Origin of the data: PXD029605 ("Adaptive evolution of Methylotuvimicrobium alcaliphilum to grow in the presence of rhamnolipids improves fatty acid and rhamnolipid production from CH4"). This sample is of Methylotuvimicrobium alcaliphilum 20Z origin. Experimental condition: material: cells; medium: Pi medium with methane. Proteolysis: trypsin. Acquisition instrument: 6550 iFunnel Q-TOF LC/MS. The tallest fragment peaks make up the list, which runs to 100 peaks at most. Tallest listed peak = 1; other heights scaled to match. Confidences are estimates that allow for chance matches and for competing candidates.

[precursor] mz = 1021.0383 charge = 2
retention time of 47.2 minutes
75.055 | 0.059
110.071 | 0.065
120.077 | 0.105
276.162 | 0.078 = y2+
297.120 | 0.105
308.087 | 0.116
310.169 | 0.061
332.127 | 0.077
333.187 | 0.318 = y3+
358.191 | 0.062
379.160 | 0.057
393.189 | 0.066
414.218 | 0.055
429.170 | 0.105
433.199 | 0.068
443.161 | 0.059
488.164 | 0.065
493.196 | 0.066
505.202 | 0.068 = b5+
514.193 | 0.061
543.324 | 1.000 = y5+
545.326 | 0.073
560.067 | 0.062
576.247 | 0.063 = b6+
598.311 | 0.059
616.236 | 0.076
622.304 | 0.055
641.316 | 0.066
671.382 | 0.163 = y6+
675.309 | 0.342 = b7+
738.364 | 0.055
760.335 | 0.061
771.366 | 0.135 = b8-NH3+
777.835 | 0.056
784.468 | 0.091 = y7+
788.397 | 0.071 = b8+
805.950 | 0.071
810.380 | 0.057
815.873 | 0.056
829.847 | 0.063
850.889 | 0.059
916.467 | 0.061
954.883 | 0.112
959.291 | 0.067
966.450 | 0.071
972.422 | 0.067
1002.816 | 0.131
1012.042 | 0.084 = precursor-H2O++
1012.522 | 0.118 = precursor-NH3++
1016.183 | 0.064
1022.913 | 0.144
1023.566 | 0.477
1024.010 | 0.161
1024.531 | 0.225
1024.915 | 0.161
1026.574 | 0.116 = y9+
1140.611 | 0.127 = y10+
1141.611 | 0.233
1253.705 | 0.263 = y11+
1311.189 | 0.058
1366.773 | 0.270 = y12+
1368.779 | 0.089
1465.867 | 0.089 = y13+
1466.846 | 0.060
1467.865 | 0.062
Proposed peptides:
- FDGNAAVILNNQLQPLGTR: 0.99
Calculated monoisotopic mass: 2040.0752 Da
Mass error: -6.5 ppm
Share of listed intensity explained: 44%
Cleavages seen: 11 of 18
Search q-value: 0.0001
Source protein: Large ribosomal subunit protein uL14 (rplN, G4STK8)
Position in protein: 79-97
Observed mass: 2040.062 Da
Stretches of unproven order: F1-A5, N11-Q12, P15-L16, T18-R19